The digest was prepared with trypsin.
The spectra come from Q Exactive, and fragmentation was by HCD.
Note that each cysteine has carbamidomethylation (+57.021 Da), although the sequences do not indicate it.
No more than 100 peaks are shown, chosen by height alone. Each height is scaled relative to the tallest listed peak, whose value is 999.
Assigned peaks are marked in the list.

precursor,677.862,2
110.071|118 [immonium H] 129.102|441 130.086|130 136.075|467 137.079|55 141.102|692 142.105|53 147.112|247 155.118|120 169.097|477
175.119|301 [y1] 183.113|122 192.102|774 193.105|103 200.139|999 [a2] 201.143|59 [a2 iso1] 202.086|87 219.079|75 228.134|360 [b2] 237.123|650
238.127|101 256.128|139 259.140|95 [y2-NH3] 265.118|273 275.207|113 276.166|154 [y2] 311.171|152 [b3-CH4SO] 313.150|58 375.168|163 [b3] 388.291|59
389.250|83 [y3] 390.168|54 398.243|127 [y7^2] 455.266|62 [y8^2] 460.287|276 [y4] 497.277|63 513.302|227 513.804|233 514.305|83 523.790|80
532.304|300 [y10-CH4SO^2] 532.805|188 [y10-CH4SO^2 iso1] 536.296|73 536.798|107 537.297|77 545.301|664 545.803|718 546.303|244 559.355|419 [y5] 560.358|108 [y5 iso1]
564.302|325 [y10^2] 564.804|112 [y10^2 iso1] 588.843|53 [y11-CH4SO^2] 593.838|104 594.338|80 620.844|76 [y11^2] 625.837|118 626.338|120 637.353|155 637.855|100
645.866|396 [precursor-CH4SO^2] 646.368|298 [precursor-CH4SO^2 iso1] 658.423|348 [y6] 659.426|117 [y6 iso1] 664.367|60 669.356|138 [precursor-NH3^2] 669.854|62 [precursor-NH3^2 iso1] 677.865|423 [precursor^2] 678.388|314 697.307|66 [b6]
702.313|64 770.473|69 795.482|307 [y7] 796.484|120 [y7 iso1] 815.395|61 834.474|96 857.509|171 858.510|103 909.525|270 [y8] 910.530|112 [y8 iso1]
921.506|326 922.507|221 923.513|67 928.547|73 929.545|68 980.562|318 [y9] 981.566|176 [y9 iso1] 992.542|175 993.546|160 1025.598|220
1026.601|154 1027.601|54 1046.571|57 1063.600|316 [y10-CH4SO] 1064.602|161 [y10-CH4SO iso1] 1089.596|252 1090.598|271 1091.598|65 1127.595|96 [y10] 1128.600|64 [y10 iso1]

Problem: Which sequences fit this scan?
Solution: NIM[+15.9949]ANHVVAITR (confidence 0.90)